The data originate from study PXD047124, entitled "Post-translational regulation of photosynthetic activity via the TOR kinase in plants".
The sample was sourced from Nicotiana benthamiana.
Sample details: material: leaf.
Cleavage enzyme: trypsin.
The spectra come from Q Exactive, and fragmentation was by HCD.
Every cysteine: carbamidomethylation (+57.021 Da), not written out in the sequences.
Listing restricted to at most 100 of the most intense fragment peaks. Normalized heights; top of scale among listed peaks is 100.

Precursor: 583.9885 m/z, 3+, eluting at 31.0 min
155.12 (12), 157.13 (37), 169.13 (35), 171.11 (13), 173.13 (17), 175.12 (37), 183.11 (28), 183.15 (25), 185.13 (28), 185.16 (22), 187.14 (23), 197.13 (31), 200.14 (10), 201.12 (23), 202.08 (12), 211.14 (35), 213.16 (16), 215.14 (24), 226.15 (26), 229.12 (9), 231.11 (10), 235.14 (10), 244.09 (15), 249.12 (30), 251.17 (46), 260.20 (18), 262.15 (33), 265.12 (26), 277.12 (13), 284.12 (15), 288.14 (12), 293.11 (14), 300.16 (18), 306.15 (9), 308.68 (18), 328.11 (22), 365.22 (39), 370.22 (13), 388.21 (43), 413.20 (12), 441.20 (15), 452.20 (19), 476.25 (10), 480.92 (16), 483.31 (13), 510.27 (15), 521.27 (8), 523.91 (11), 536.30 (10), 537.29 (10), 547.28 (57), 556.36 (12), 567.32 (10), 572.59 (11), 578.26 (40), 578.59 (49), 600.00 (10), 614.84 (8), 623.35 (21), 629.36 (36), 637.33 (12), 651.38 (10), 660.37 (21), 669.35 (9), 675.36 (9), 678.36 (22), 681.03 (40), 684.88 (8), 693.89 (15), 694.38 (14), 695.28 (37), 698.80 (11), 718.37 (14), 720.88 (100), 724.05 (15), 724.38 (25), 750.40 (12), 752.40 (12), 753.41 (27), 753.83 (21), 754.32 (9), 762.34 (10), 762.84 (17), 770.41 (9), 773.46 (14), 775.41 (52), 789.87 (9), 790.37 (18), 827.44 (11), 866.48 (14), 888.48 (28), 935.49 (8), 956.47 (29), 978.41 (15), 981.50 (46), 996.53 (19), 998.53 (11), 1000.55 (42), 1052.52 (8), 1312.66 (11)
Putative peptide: LPVPDDIPKPPYVGSR, probability 99%
Precursor error: -1.4 ppm | Share of listed intensity explained: 23% | Neutral mass: 1748.944 Da
Fragment matches: 175.12 y1 | 183.15 a2 | 211.14 b2 | 262.15 y2 | 328.11 internal PDD | 388.21 y7^2+ | 441.20 internal PDDI | 480.92 y13^3+ | 614.84 y11^2+ | 678.36 y6 | 720.88 y13^2+ | 750.40 b7 | 770.41 y14^2+ | 775.41 y7 | 1000.55 y9
Looks chimeric with: YVM[Oxidation]GNNPADLLAVDSR (3+, m/z 584.28): 476.25 y4 | 547.28 y5 | 660.37 y6 | 695.28 b6 | 888.48 y8